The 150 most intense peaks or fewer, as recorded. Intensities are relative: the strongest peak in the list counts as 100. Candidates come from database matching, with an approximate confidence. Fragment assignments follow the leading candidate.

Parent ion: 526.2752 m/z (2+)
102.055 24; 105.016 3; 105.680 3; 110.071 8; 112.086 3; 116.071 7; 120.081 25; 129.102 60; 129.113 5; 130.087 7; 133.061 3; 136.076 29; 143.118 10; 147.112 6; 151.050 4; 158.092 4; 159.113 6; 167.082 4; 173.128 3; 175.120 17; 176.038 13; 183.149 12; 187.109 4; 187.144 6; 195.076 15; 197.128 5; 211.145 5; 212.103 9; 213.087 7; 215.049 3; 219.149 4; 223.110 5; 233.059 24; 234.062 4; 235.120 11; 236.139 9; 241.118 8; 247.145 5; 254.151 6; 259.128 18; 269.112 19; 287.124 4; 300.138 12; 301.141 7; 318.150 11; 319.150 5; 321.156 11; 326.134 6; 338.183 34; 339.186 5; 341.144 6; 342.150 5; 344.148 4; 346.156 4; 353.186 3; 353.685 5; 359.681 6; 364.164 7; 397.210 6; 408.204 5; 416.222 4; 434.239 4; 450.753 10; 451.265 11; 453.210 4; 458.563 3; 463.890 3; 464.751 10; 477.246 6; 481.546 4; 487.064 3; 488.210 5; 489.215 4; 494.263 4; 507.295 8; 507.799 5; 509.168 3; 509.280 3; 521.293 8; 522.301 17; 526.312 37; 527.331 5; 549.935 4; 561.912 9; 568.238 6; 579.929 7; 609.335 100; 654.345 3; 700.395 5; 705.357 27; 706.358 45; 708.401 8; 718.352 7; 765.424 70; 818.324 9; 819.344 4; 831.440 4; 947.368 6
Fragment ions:
175.120,y1 +R
338.183,y2 +Y
451.265,y3 +L
522.301,y4 +A
609.335,y5 +S
708.401,y6 +V
765.424,y7 +G
287.124,b2 +E[+14.0157]E[+14.0157]
344.148,b3 +G
158.092,y1-17
321.156,y2-17
434.239,y3-17
269.112,b2-18
326.134,b3-18
116.071,a1
259.128,a2
112.086,imm. R-17
129.113,imm. R
136.076,imm. Y
339.186,y2 13C
Plausible peptides:
1. E[+14.0157]E[+14.0157]GVSALYR (high, 90%)
PTMs: methylation on E1 and methylation on E2
Theoretical neutral mass: 1050.5346 Da
Backbone bonds with an ion: 7 of 8
Source protein: Succinate/fumarate mitochondrial transporter (SFC1, P33303)

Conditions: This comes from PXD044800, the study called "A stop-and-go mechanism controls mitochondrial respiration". The sample is from Saccharomyces cerevisiae. Mitochondria solubilised in digitonin for blue-native PAGE slices, or in Laemmli buffer for SDS-PAGE sections; in-gel tryptic digestion; nano-LC C18 reversed phase; Orbitrap Exploris 480, positive mode, data-dependent HCD MS/MS, label-free. Conditions of this sample: material: mitochondria. Proteins were subjected to digestion with trypsin. Instrument used: Orbitrap Exploris 480.